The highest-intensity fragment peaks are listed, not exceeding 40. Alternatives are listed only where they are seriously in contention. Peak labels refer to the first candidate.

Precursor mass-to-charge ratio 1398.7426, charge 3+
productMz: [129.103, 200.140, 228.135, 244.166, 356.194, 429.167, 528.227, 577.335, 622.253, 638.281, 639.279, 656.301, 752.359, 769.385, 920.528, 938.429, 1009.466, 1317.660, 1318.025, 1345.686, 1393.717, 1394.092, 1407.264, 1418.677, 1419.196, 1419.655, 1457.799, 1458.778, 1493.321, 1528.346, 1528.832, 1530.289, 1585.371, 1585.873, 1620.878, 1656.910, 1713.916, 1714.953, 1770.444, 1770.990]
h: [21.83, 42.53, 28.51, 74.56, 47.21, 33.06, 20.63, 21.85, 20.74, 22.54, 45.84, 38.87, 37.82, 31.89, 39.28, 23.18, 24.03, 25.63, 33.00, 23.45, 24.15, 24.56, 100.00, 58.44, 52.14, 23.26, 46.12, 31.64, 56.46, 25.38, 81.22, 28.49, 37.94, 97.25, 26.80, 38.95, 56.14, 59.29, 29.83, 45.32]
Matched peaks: [(244.166, "y2 +PK"), (577.335, "y5 +GYI"), (920.528, "y8 +PFV"), (1713.916, "y14"), (228.135, "b2 +NL"), (356.194, "b3 +Q"), (656.301, "b6 +DGQ"), (769.385, "b7 +I"), (129.103, "y1-H2O"), (639.279, "b6-NH3"), (752.359, "b7-NH3"), (938.429, "b9-NH3"), (1009.466, "b10-NH3"), (200.140, "a2")]
Interpretation: NLQDGQIDAAIAATPLEIEFIKEKPLYYEPFVGYIPK
Posterior probability: 90%
Theoretical neutral mass: 4193.1977 Da
Matched intensity: 33%
Backbone bonds with an ion: 8 of 36
Protein: Transcriptional regulator, LysR family (Celly_2508, F0RI44)
Organism: Cellulophaga lytica
Precursor neutral mass: 4193.206 Da

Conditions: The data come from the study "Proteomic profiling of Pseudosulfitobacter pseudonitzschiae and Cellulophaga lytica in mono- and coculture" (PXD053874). Species listed for the study: Cellulophaga lytica and Pseudosulfitobacter pseudonitzschiae. Digestion: trypsin. MS instrument: Orbitrap Exploris 480 | fragmentation: HCD.